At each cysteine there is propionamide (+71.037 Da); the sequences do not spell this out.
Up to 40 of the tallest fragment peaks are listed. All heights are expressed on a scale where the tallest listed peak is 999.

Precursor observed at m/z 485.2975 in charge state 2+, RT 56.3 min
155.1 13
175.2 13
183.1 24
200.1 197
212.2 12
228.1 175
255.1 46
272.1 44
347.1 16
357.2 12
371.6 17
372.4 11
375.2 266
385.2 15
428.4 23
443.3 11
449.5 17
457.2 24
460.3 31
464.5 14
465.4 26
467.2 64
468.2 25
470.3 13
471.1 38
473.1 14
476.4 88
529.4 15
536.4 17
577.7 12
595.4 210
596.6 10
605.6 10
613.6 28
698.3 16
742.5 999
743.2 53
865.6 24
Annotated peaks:
272.1: y2
595.4: y5
742.5: y6
428.4: y7++
228.1: b2
375.2: b3
255.1: y2-NH3
465.4: y4-NH3
471.1: b4-NH3
200.1: a2
460.3: a4
476.4: precursor-H2O++
596.6: y5 M+1
Suggested sequence: NIFLPLPR - 0.99
Calculated mass: 968.5807 Da
Error: -0.3 ppm
Share of listed intensity explained: 82%
Bond coverage: 4 of 7
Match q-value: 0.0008
Observed mass: 968.580 Da
Order taken from the database: L4-L6, P7-R8

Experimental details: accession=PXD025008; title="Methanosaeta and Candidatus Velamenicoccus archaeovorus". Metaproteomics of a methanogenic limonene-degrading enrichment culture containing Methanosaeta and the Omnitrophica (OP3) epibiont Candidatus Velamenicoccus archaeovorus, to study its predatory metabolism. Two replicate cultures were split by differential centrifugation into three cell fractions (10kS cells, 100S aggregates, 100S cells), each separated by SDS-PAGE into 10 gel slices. Conditions of this sample: run type: fraction series; organism: Methanosaeta and Candidatus Velamenicoccus archaeovorus (enrichment culture); material: cells; medium: methanogenic medium with limonene as carbon source; fraction: gel slice 10. The digestion used trypsin. Data were collected with CID fragmentation on LTQ Orbitrap Velos. MS2 resolution: low (0.5 m/z tolerance).